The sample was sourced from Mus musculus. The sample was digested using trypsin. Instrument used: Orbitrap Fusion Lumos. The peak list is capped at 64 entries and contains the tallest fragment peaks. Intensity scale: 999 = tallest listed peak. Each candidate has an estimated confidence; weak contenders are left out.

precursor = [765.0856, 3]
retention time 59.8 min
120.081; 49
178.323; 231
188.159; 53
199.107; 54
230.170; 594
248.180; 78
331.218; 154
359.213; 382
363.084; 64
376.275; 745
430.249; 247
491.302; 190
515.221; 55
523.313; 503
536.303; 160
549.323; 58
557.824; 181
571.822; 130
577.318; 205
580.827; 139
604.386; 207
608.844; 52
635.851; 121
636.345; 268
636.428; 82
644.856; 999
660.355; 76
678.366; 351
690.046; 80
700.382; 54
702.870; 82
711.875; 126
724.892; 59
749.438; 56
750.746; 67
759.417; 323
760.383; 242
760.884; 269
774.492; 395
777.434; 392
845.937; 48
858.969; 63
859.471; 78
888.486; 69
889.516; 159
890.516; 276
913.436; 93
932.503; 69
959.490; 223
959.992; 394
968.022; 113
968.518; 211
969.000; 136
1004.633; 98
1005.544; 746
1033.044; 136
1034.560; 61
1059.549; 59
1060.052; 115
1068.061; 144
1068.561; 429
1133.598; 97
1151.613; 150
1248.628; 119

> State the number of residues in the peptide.
Residues: 16.

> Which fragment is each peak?
m/z 376.275: y1 +K(+229.16)
m/z 491.302: y2 +D
m/z 604.386: y3 +I
m/z 774.492: y5 +GI
m/z 889.516: y6 +D
m/z 523.313: y7(2+) +R
m/z 580.827: y8(2+) +N(+0.98)
m/z 644.856: y9(2+) +Q
m/z 858.969: y13(2+)
m/z 932.503: y14(2+) +F
m/z 968.022: y15(2+) +A
m/z 359.213: b1 +(+229.16)-E
m/z 430.249: b2 +A
m/z 577.318: b3 +F
m/z 678.366: b4 +T
m/z 777.434: b5 +V
m/z 890.516: b6 +I
m/z 1005.544: b7 +D
m/z 1133.598: b8 +Q
m/z 1248.628: b9 +N(+0.98)
m/z 702.870: b10(2+) +R
m/z 760.383: b11(2+) +D
m/z 959.490: b15(2+)
m/z 571.822: y8-H2O(2+)
m/z 635.851: y9-H2O(2+)
m/z 636.345: y9-NH3(2+)
m/z 660.355: b4-H2O
m/z 331.218: a1
m/z 549.323: a3
m/z 749.438: a5
m/z 759.417: precursor-NH3(3+)
m/z 515.221: internal-DQN(+0.98)R
m/z 120.081: imm F
m/z 230.170: tag ion
m/z 760.884: b11(2+)+i
m/z 859.471: y13(2+)+i
m/z 959.992: b15(2+)+i
m/z 968.518: y15(2+)+i

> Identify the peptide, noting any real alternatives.
(+229.16)-EAFTVIDQN(+0.98)RDGIIDK(+229.16)
Probability correct: 95%
Not ruled out: none in contention

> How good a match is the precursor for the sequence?
Error in ppm: -0.8 (calculated m/z 765.0862).

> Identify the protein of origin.
Myosin regulatory light chain 11 (Myl11, P97457), residues 32 to 47 (other genes whose proteins hold it: 1).

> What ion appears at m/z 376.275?
The signal at m/z 376.275 is annotated y1: the last residue (K), charge 1+.